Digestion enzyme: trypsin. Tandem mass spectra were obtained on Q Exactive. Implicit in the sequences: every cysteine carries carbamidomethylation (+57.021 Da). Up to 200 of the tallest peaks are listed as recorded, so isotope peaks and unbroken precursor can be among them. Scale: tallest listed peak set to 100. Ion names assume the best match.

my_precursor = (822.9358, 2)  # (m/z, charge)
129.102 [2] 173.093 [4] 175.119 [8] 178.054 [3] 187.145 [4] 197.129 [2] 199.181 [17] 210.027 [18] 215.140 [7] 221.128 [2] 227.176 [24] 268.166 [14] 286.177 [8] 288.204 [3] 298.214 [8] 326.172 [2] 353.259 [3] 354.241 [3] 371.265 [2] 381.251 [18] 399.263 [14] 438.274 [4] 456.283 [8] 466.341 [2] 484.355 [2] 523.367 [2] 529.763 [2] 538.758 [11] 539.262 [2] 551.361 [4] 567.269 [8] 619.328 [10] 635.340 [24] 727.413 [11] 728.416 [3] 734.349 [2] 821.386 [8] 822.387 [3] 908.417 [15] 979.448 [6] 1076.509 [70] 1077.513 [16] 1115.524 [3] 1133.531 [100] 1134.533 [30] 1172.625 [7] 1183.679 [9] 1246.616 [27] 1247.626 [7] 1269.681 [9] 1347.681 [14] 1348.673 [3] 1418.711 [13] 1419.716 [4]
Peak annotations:
175.119: y1 +R
288.204: y2 +I
619.328: y5 +EAM
734.349: y6 +D
908.417: y8 +SS
979.448: y9 +A
1076.509: y10 +P
538.758: y10^2
1133.531: y11 +G
567.269: y11^2
1246.616: y12 +L
1418.711: y14 +AT
227.176: b2 +IL
298.214: b3 +A
399.263: b4 +T
1115.524: y11-H2O
381.251: b4-H2O
551.361: b6-H2O
199.181: a2
371.265: a4
173.093: int(AT)
187.145: int(TL-CO)
197.129: int(TL-H2O)
215.140: int(TL)
268.166: int(LGP)
286.177: int(LAT)
539.262: y10^2 isotope
1077.513: y10 isotope
1134.533: y11 isotope
1247.626: y12 isotope
1419.716: y14 isotope
Plausible peptides:
1) ILATLGPASSDEAMIR	99%
Mass error: +1.1 ppm
Bond coverage: 11 of 15
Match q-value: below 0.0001
Stretches of unproven order: E12-M14